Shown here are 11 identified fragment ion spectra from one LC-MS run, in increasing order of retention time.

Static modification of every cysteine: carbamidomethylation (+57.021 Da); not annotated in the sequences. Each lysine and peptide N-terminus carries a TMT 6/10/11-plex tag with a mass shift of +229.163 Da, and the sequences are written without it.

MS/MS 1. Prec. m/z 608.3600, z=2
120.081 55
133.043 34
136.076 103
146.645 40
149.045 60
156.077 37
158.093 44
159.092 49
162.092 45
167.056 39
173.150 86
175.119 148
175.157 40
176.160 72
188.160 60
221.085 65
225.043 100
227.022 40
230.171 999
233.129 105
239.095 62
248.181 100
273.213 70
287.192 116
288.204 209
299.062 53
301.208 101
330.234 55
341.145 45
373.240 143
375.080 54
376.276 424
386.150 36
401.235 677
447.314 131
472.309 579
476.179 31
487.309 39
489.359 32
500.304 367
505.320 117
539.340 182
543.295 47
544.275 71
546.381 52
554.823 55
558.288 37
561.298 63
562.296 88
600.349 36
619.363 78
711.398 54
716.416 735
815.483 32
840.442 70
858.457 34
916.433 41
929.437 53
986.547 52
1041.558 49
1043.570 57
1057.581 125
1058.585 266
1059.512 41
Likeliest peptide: GNVPNEK [near certain]
Cleavages seen: 6 of 6 | From protein: Protein ITPRID2 (Itprid2, Q922B9) | Species: Mus musculus
Assignments: 230.171 is tag ion | 287.192 is b1 | 341.145 is int. PNE | 373.240 is a2 | 376.276 is y1 | 401.235 is b2 | 472.309 is a3 | 487.309 is y2-H2O | 500.304 is b3 | 505.320 is y2 | 619.363 is y3 | 711.398 is b5 | 716.416 is y4 | 815.483 is y5 | 840.442 is b6

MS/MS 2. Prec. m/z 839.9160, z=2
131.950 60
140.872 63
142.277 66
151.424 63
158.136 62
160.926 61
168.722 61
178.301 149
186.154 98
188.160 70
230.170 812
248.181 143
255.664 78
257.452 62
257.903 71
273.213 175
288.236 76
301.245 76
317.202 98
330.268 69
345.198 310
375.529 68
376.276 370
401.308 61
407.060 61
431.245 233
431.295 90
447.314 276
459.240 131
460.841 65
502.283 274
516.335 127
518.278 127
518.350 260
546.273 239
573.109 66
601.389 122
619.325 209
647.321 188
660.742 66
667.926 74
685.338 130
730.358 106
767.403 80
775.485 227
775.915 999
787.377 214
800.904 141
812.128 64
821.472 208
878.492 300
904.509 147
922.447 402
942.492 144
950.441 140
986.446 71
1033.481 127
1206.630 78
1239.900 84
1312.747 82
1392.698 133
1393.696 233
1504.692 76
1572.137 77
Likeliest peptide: DNSTM[Oxidation]GYM[Oxidation]AAK [near certain]
Cleavages seen: 7 of 10 | From protein: Heat shock protein HSP 90-alpha (Hsp90aa1, P07901) | Species: Mus musculus
Assignments: 230.170 is tag ion | 317.202 is a1 | 345.198 is b1 | 376.276 is y1 | 431.245 is a2 | 447.314 is y2 | 459.240 is b2 | 518.278 is a3 | 518.350 is y3 | 546.273 is b3 | 601.389 is y4-CH4SO | 619.325 is a4 | 647.321 is b4 | 730.358 is b5-CH4SO | 787.377 is b6-CH4SO | 821.472 is y6-CH4SO | 950.441 is b7-CH4SO

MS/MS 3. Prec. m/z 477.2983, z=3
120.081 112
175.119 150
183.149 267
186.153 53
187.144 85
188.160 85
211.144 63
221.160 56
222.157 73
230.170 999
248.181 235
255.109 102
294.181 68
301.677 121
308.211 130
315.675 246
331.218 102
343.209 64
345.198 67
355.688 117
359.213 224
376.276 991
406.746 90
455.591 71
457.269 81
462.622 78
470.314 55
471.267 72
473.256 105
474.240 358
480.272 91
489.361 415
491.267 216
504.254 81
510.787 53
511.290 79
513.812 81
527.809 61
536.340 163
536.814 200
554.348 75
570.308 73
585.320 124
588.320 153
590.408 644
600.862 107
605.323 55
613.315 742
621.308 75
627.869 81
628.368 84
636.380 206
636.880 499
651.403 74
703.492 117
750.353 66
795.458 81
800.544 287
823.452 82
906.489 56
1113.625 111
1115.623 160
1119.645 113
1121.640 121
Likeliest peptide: EDRPITIK [near certain]
Cleavages seen: 7 of 7 | From protein: Vacuolar protein sorting-associated protein 28 homolog (Vps28, Q9D1C8) | Species: Mus musculus
Assignments: 183.149 is int. PI-CO | 211.144 is int. PI | 230.170 is tag ion | 315.675 is b3²⁺ | 331.218 is a1 | 355.688 is b4-NH3²⁺ | 359.213 is b1 | 376.276 is y1 | 470.314 is y6-NH3²⁺ | 471.267 is b6²⁺ | 474.240 is b2 | 489.361 is y2 | 527.809 is b7²⁺ | 536.340 is y7²⁺ | 590.408 is y3 | 613.315 is b3-NH3 | 703.492 is y4 | 800.544 is y5 | 823.452 is b5-NH3

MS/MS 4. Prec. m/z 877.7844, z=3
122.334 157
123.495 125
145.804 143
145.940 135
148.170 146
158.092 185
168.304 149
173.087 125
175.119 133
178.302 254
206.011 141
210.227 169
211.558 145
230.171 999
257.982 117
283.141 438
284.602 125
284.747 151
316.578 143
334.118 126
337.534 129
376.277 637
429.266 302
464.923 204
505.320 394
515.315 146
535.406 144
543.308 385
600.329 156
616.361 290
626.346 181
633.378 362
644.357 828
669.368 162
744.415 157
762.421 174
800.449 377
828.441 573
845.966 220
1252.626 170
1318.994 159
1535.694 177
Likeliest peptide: AQNTPSPGQAQADSSSLEQEK [very likely]
Cleavages seen: 8 of 20 | From protein: Myotubularin-related protein 5 (Sbf1, Q6ZPE2) | Species: Mus musculus
Assignments: 230.171 is tag ion | 283.141 is int. PGQ | 376.277 is y1 | 429.266 is b2 | 505.320 is y2 | 515.315 is a3 | 543.308 is b3 | 616.361 is a4 | 626.346 is b4-H2O | 633.378 is y3 | 644.357 is b4 | 744.415 is y4-H2O | 762.421 is y4 | 800.449 is a6 | 828.441 is b6

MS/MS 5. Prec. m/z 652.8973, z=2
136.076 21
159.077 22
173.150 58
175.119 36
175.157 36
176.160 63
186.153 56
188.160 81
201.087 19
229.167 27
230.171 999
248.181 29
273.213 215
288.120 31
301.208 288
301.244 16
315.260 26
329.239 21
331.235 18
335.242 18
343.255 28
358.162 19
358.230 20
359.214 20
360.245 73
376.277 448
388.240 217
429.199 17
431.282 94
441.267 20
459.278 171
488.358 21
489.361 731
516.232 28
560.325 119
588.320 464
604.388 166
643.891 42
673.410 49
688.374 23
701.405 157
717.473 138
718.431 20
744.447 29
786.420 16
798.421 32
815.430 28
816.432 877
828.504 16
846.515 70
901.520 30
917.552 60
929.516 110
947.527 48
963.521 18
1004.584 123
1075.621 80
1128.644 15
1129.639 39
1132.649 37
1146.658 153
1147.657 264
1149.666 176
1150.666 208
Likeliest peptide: ASAELDIK [near certain]
Cleavages seen: 7 of 7 | From protein: Microtubule-associated protein 1B (Map1b, P14873) | Species: Mus musculus
Assignments: 159.077 is int. SA | 201.087 is int. AE | 230.171 is tag ion | 273.213 is a1 | 288.120 is int. SAE | 301.208 is b1 | 358.162 is int. ELD | 360.245 is a2 | 376.277 is y1 | 388.240 is b2 | 429.199 is int. AELD | 431.282 is a3 | 441.267 is b3-H2O | 459.278 is b3 | 489.361 is y2 | 560.325 is a4 | 588.320 is b4 | 604.388 is y3 | 643.891 is prec-H2O²⁺ | 673.410 is a5 | 701.405 is b5 | 717.473 is y4 | 798.421 is b6-H2O | 816.432 is b6 | 828.504 is y5-H2O | 846.515 is y5 | 901.520 is a7 | 917.552 is y6 | 929.516 is b7 | 1004.584 is y7

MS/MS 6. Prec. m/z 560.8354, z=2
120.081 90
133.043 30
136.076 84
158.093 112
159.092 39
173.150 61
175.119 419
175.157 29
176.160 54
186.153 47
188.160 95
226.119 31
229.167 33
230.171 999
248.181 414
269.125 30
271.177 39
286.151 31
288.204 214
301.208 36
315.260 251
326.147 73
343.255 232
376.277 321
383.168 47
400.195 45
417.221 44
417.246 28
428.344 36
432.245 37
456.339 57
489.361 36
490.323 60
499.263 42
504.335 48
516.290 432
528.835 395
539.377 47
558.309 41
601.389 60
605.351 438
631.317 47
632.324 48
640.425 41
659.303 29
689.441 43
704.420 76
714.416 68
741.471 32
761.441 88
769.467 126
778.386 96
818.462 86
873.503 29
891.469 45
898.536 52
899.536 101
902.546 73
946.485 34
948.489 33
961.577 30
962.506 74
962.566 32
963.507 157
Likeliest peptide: ILM[Oxidation]TELR [near certain]
Cleavages seen: 5 of 6 | From protein: DmX-like protein 2 (Dmxl2, Q8BPN8) | Species: Mus musculus
Assignments: 158.093 is y1-NH3 | 175.119 is y1 | 230.171 is tag ion | 271.177 is y2-NH3 | 288.204 is y2 | 315.260 is a1 | 343.255 is b1 | 417.246 is y3 | 428.344 is a2 | 456.339 is b2 | 528.835 is prec-CH4SO²⁺ | 539.377 is b3-CH4SO | 640.425 is b4-CH4SO | 704.420 is b4 | 714.416 is y6-CH4SO | 769.467 is b5-CH4SO
Probable second peptide in the scan: LFDVGGQR/2 at m/z 560.82, with 417.221 is y4 | 490.323 is b2 | 516.290 is y5 | 605.351 is b3 | 631.317 is y6 | 761.441 is b5 | 778.386 is y7 | 818.462 is b6

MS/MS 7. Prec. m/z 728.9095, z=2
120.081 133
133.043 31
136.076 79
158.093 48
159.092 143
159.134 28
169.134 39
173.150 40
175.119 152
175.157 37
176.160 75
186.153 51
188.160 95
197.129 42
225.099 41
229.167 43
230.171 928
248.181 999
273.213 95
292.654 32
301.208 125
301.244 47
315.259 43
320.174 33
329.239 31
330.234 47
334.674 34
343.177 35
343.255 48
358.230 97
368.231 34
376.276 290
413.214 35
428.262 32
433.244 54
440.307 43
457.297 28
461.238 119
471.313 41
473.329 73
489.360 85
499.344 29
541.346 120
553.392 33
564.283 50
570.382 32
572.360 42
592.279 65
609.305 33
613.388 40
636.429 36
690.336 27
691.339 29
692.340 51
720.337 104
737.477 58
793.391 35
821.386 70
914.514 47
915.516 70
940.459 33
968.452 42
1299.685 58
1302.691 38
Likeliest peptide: ACMQTFLK [near certain]
Cleavages seen: 7 of 7 | From protein: Dystonin (Dst, Q91ZU6) | Species: Mus musculus
Assignments: 120.081 is imm. F | 133.043 is imm. C(cam) | 230.171 is tag ion | 273.213 is a1 | 301.208 is b1 | 376.276 is y1 | 433.244 is a2 | 461.238 is b2 | 489.360 is y2 | 564.283 is a3 | 592.279 is b3 | 636.429 is y3 | 692.340 is a4 | 720.337 is b4 | 737.477 is y4 | 793.391 is a5 | 821.386 is b5 | 940.459 is a6 | 968.452 is b6

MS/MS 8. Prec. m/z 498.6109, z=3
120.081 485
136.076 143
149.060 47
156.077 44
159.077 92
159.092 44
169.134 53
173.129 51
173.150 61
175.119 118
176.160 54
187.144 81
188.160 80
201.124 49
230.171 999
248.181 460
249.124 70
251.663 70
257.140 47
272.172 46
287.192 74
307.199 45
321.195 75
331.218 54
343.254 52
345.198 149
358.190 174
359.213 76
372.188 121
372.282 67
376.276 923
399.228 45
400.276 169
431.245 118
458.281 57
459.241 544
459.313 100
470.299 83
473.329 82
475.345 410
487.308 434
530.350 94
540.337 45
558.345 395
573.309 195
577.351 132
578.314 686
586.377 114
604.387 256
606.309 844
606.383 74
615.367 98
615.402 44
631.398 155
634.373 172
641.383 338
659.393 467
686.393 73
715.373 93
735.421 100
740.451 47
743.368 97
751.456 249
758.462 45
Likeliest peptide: DNFHFEVK [near certain]
Cleavages seen: 7 of 7 | From protein: NAD(P) transhydrogenase, mitochondrial (Nnt, Q61941) | Species: Mus musculus
Assignments: 120.081 is imm. F | 230.171 is tag ion | 345.198 is b1 | 372.188 is b4²⁺ | 376.276 is y1 | 431.245 is a2 | 459.241 is b2 | 475.345 is y2 | 578.314 is a3 | 586.377 is y3-H2O | 604.387 is y3 | 606.309 is b3 | 715.373 is a4 | 743.368 is b4 | 751.456 is y4

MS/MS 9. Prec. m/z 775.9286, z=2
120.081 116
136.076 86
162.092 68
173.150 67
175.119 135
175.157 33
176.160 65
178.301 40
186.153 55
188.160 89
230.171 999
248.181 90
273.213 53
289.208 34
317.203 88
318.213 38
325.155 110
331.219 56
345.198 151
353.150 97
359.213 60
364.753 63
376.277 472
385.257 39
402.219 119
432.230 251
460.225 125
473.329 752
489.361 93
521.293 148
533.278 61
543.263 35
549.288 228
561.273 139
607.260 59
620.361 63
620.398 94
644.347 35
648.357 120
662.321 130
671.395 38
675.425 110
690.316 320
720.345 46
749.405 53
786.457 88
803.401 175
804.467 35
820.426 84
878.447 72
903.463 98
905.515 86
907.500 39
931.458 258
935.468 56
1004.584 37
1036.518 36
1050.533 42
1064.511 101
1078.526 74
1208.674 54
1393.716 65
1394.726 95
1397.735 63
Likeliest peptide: SDEELQFPK [near certain]
Cleavages seen: 8 of 8 | From protein: Protein spire homolog 1 (Spire1, Q52KF3) | Species: Mus musculus
Assignments: 120.081 is imm. F | 230.171 is tag ion | 289.208 is a1 | 317.203 is b1 | 376.277 is y1 | 432.230 is b2 | 473.329 is y2 | 533.278 is a3 | 543.263 is b3-H2O | 561.273 is b3 | 620.398 is y3 | 662.321 is a4 | 690.316 is b4 | 803.401 is b5 | 903.463 is a6 | 931.458 is b6 | 1050.533 is a7 | 1078.526 is b7

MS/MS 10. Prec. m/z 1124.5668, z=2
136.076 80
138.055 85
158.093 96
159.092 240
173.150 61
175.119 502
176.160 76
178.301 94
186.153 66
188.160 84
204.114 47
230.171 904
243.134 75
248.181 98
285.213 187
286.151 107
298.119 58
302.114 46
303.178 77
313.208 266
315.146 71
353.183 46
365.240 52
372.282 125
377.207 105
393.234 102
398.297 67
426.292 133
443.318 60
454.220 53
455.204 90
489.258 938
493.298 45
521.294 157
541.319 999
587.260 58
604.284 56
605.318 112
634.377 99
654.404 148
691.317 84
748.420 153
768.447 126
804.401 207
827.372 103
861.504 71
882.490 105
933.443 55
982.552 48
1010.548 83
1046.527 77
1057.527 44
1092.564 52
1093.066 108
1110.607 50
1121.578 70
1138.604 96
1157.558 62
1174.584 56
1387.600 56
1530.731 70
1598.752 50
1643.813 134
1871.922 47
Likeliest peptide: M[Oxidation]LDINNQQLELSDWQR [near certain]
Cleavages seen: 12 of 15 | From protein: Agrin (Agrn, A2ASQ1) | Species: Mus musculus
Assignments: 158.093 is y1-NH3 | 159.092 is imm. W | 175.119 is y1 | 230.171 is tag ion | 286.151 is y2-NH3 | 303.178 is y2 | 377.207 is b1 | 426.292 is b2-CH4SO | 489.258 is y3 | 541.319 is b3-CH4SO | 587.260 is y4-NH3 | 604.284 is y4 | 605.318 is b3 | 654.404 is b4-CH4SO | 691.317 is y5 | 768.447 is b5-CH4SO | 804.401 is y6 | 882.490 is b6-CH4SO | 933.443 is y7 | 1010.548 is b7-CH4SO | 1046.527 is y8 | 1057.527 is b7-NH3 | 1092.564 is prec-CH4SO²⁺ | 1093.066 is prec-CH4SO²⁺+i | 1138.604 is b8-CH4SO | 1157.558 is y9-NH3 | 1174.584 is y9 | 1530.731 is y12 | 1643.813 is y13 | 1871.922 is y15
Probable second peptide in the scan: YQLNLPSYPDTECVYR/2 at m/z 1124.06, with 521.294 is b2 | 634.377 is b3 | 748.420 is b4 | 827.372 is y6 | 861.504 is b5

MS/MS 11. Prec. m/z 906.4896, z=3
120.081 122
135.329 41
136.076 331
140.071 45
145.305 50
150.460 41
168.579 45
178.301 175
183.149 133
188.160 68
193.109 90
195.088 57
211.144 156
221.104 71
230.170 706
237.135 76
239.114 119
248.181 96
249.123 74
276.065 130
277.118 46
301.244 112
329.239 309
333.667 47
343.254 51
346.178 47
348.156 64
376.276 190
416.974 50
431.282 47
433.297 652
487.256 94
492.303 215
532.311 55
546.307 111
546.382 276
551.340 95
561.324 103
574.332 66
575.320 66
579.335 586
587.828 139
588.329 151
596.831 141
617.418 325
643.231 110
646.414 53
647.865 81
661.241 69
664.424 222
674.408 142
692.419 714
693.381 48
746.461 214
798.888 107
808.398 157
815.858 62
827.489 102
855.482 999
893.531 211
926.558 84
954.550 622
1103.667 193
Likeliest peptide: VYSIYVHTFCDPLFEAIGK [near certain]
Cleavages seen: 15 of 18 | From protein: Caveolin-1 (Cav1, P49817) | Species: Mus musculus
Assignments: 120.081 is imm. F | 136.076 is imm. Y | 183.149 is int. PL-CO | 211.144 is int. PL | 221.104 is int. HT-H2O | 230.170 is tag ion | 237.135 is int. VH | 239.114 is int. HT | 249.123 is int. TF | 276.065 is int. CD | 277.118 is int. FE | 301.244 is a1 | 329.239 is b1 | 348.156 is int. FEA | 376.276 is y1 | 433.297 is y2 | 487.256 is int. PLFE | 492.303 is b2 | 546.307 is b7²⁺ | 546.382 is y3 | 551.340 is a3 | 561.324 is b3-H2O | 579.335 is b3 | 587.828 is b8-H2O²⁺ | 588.329 is b8-H2O²⁺+i | 596.831 is b8²⁺ | 617.418 is y4 | 664.424 is a4 | 674.408 is b4-H2O | 692.419 is b4 | 746.461 is y5 | 798.888 is b11-H2O²⁺ | 827.489 is a5 | 855.482 is b5 | 893.531 is y6 | 926.558 is a6 | 954.550 is b6 | 1103.667 is y8

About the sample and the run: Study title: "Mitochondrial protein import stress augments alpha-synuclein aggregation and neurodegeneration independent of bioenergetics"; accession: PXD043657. Source species: Mus musculus. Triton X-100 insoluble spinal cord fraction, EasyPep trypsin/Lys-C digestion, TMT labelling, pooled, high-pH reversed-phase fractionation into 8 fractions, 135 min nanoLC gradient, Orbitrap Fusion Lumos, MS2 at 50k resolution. Sample conditions: material: spinal cord, Triton X-100 insoluble fraction; extract: 0.5% Triton X-100 insoluble fraction. Proteolysis: trypsin. The data come from Orbitrap Fusion Lumos.